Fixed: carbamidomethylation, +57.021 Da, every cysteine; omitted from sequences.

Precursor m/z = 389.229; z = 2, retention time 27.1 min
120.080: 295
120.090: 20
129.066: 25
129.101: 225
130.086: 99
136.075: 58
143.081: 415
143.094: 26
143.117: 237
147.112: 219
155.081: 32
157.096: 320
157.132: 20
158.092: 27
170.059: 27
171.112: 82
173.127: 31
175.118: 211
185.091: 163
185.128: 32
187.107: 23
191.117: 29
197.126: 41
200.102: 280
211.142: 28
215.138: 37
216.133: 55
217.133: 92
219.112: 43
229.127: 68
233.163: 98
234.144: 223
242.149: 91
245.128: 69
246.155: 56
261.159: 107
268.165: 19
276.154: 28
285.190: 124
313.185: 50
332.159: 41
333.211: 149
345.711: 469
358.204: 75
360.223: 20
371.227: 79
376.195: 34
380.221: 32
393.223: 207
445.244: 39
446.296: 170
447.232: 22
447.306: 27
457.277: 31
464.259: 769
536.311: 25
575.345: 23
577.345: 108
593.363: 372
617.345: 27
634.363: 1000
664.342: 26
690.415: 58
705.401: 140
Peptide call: SPFLVSK
Reliability: 0.99
Matched intensity: 37%
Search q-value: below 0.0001
From protein: Ubiquitin conjugation factor E4 ufd-2 (ufd-2, Q09349)
Location: 618-624
Precursor neutral mass: 776.443 Da
Residues the ladder does not order: none
Interpreted peaks:
147.11	y1
234.14	y2
333.21	y3
446.30	y4
593.36	y5
690.42	y6
345.71	y6²⁺
185.09	b2
332.16	b3
445.24	b4
129.10	y1-H2O
130.09	y1-NH3
216.13	y2-H2O
215.14	y4-NH3²⁺
157.10	a2
380.22	precursor-H2O²⁺
457.28	int(PFLV)
120.08	immonium F

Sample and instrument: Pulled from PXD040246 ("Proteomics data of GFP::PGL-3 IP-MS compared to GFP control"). The sample under study is from Caenorhabditis elegans. Conditions of this sample: material: embryos; treatment: heat stress (26 °C); extract: GFP-Trap immunoprecipitation. Enzyme: trypsin. Which instrument and fragmentation? Orbitrap Exploris 480 and HCD.